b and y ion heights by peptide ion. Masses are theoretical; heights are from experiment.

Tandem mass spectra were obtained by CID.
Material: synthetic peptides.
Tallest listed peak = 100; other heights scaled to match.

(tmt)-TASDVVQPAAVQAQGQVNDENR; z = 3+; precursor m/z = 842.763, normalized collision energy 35
289.162 [6] y2 | 331.218 [2] b1 | 402.255 [8] b2 | 418.204 [7] y3 | 437.704 [1] y7(2+) | 466.215 [2] y8(2+) |
489.287 [2] b3 | 530.244 [5] y9(2+) | 533.231 [19] y4 | 565.763 [3] y10(2+) | 604.314 [7] b4 | 629.792 [4] y11(2+) |
647.274 [51] y5 | 679.326 [8] y12(2+) | 703.382 [18] b5 | 714.845 [6] y13(2+) | 746.343 [27] y6 | 750.363 [2] y14(2+) |
798.890 [35] y15(2+) | 802.451 [38] b6 | 862.919 [4] y16(2+) | 874.401 [14] y7 | 912.453 [2] y17(2+) | 930.509 [100] b7 |
931.423 [94] y8 | 961.988 [2] y18(2+) | 1027.562 [6] b8 | 1059.481 [24] y9 | 1063.017 [3] y20(2+) | 1098.599 [10] b9 |
1130.518 [22] y10 | 1169.636 [16] b10 | 1258.577 [13] y11 | 1268.705 [24] b11 | 1357.646 [4] y12 | 1396.763 [6] b12 |
1428.683 [2] y13 | 1467.800 [4] b13 | 1595.859 [2] b14 | 1596.772 [4] y15

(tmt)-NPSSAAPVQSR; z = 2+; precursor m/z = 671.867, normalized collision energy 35
262.151 [1] y2 | 344.213 [44] b1 | 441.266 [2] b2 | 489.278 [2] y4 | 500.265 [3] y10(2+) | 528.298 [3] b3 |
586.331 [18] y5 | 615.330 [8] b4 | 657.368 [12] y6 | 686.367 [11] b5 | 728.405 [8] y7 | 757.404 [38] b6 |
815.437 [7] y8 | 854.457 [2] b7 | 902.469 [5] y9 | 953.525 [11] b8 | 999.522 [100] y10 | 1081.584 [5] b9 |
1168.616 [8] b10

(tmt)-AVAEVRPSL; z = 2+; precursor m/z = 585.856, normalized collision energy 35
219.134 [1] y2 | 301.207 [16] b1 | 316.187 [11] y3 | 400.276 [16] b2 | 428.266 [62] b6(2+) | 471.313 [18] b3 |
472.288 [5] y4 | 476.793 [1] b7(2+) | 520.309 [12] b8(2+) | 571.356 [92] y5 | 600.355 [100] b4 | 699.424 [12] b5 |
700.399 [9] y6 | 771.436 [14] y7 | 855.525 [4] b6 | 870.504 [14] y8

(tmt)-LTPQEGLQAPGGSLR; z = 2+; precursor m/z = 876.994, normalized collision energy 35
343.254 [31] b1 | 432.257 [2] y4 | 444.302 [46] b2 | 489.278 [8] y5 | 586.331 [40] y6 | 655.347 [4] y13(2+) |
657.368 [24] y7 | 669.413 [9] b4 | 705.870 [3] y14(2+) | 785.426 [23] y8 | 798.456 [32] b5 | 855.477 [62] b6 |
898.510 [4] y9 | 955.532 [42] y10 | 968.561 [14] b7 | 1084.575 [10] y11 | 1096.620 [25] b8 | 1167.657 [36] b9 |
1212.633 [4] y12 | 1264.710 [4] b10 | 1309.686 [100] y13 | 1321.731 [2] b11 | 1378.753 [5] b12 | 1410.734 [35] y14 |
1465.785 [2] b13 | 1578.869 [9] b14

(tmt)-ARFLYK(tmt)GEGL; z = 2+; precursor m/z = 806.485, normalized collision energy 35
301.207 [1] b1 | 440.766 [1] b5(2+) | 457.308 [4] b2 | 604.377 [2] b3 | 619.395 [21] b6(2+) | 647.905 [10] b7(2+) |
656.385 [4] y9(2+) | 712.427 [100] b8(2+) | 717.461 [3] b4 | 732.445 [12] y5 | 740.937 [31] b9(2+) | 880.524 [6] b5 |
895.509 [7] y6 | 1008.593 [5] y7 | 1155.661 [10] y8 | 1294.804 [1] b7 | 1311.762 [1] y9

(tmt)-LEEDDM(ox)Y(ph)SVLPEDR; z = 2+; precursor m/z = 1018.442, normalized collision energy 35
290.146 [5] y2 | 343.254 [8] b1 | 472.297 [15] b2 | 516.241 [100] y4 | 601.339 [14] b3 | 603.249 [1] y9(2+) |
629.325 [24] y5 | 716.366 [66] b4 | 718.276 [2] y11(2+) | 728.394 [7] y6 | 782.797 [2] y12(2+) | 815.426 [14] y7 |
831.393 [81] b5 | 847.319 [3] y13(2+) | 978.429 [80] b6 | 1058.455 [3] y8 | 1205.491 [32] y9 | 1221.458 [8] b7 |
1308.490 [5] b8 | 1320.518 [26] y10 | 1407.559 [16] b9 | 1435.545 [9] y11 | 1520.643 [86] b10 | 1564.587 [3] y12 |
1693.630 [3] y13 | 1746.738 [6] b12 | 1861.765 [17] b13

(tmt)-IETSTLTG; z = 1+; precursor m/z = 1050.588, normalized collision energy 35
343.254 [6] b1 | 472.297 [24] b2 | 573.345 [17] b3 | 660.377 [34] b4 | 708.341 [6] y7 | 761.424 [65] b5 |
874.508 [100] b6 | 975.556 [78] b7

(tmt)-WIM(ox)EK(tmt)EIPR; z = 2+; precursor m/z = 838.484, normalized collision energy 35
272.172 [26] y2 | 385.256 [87] y3 | 416.250 [36] b1 | 436.282 [9] y5(2+) | 514.298 [11] y4 | 529.334 [39] b2 |
574.321 [3] y7(2+) | 630.863 [16] y8(2+) | 646.360 [11] b6(2+) | 676.369 [8] b3 | 702.902 [39] b7(2+) | 751.428 [13] b8(2+) |
805.412 [54] b4 | 871.556 [100] y5 | 1000.599 [23] y6 | 1147.634 [23] y7 | 1162.669 [3] b5 | 1260.718 [39] y8 |
1291.712 [80] b6 | 1404.796 [40] b7 | 1501.849 [11] b8

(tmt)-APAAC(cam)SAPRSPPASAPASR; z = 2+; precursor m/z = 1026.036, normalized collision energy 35
301.207 [11] b1 | 430.241 [19] y4 | 469.297 [5] b3 | 501.278 [4] y5 | 540.334 [8] b4 | 556.298 [2] b9(2+) |
599.814 [4] b10(2+) | 632.841 [2] y13(2+) | 648.340 [2] b11(2+) | 659.347 [2] y7 | 696.866 [4] b12(2+) | 700.365 [13] b5 |
732.385 [3] b13(2+) | 756.400 [13] y8 | 775.901 [8] b14(2+) | 787.397 [24] b6 | 791.891 [5] y16(2+) | 811.420 [20] b15(2+) |
827.410 [1] y17(2+) | 853.453 [100] y9 | 858.434 [41] b7 | 859.946 [1] b16(2+) | 875.936 [58] y18(2+) | 895.464 [13] b17(2+) |
938.980 [46] b18(2+) | 940.485 [54] y10 | 955.487 [5] b8 | 1096.586 [2] y11 | 1111.588 [31] b9 | 1193.639 [17] y12 |
1198.620 [35] b10 | 1264.676 [9] y13 | 1295.673 [1] b11 | 1351.708 [1] y14 | 1463.763 [4] b13 | 1550.795 [6] b14 |
1621.832 [15] b15 | 1750.865 [2] y18 | 1789.922 [1] b17 | 1876.954 [7] b18